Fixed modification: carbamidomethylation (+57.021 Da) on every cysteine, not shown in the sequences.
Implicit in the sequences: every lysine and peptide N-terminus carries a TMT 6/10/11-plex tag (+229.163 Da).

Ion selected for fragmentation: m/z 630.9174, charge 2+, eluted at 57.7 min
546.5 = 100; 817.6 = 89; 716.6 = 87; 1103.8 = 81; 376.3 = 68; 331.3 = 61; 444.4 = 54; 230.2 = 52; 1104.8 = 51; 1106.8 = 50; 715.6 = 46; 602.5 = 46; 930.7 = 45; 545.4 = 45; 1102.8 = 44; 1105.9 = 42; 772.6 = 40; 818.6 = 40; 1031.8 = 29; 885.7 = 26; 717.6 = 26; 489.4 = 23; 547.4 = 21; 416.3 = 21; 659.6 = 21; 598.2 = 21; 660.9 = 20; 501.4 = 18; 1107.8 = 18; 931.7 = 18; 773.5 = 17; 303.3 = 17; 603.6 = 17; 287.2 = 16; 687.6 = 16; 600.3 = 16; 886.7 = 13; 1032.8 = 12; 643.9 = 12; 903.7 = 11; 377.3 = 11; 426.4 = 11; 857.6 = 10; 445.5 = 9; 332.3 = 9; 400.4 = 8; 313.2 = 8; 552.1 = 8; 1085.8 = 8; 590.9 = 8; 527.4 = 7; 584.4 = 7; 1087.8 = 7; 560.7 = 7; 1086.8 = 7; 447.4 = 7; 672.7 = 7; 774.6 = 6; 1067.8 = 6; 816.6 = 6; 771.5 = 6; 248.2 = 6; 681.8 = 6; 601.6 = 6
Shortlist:
1. TITGLGLK [firm, 99%]
Formula: C52[13C]8H107N11[15N]2O15; Theoretical neutral mass: 1259.8219 Da; Intensity explained: 61%; Backbone bonds with an ion: 7 of 7
Interpreted peaks:
546.5  y3
817.6  y6
716.6  y5
376.3  y1
331.3  b1
444.4  b2
715.6  b5
602.5  b4
930.7  y7
545.4  b3
772.6  b6
818.6  y6 M+1
885.7  b7
717.6  y5 M+1
489.4  y2
547.4  y3 M+1
416.3  a2
659.6  y4
931.7  y7 M+1
773.5  b6 M+1
303.3  a1
603.6  b4 M+1
886.7  b7 M+1
377.3  y1 M+1
426.4  b2-H2O
445.5  b2 M+1
400.4  y6-H2O^2+
527.4  b3-H2O
584.4  b4-H2O

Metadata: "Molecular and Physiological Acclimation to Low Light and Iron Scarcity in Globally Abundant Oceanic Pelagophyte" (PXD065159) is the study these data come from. organism=Pelagomonas calceolata. Conditions of this sample: strain: CCMP1756; material: cells; medium: Aquil synthetic seawater; mixed conditions: iron replete, deplete and resupply at high and low light, day and night, plus pooled reference; fraction: 10. The protease used was trypsin. Instrument: LTQ Orbitrap Velos (fragmentation by CID). Fragment masses are of low resolution, good to about 0.5 m/z.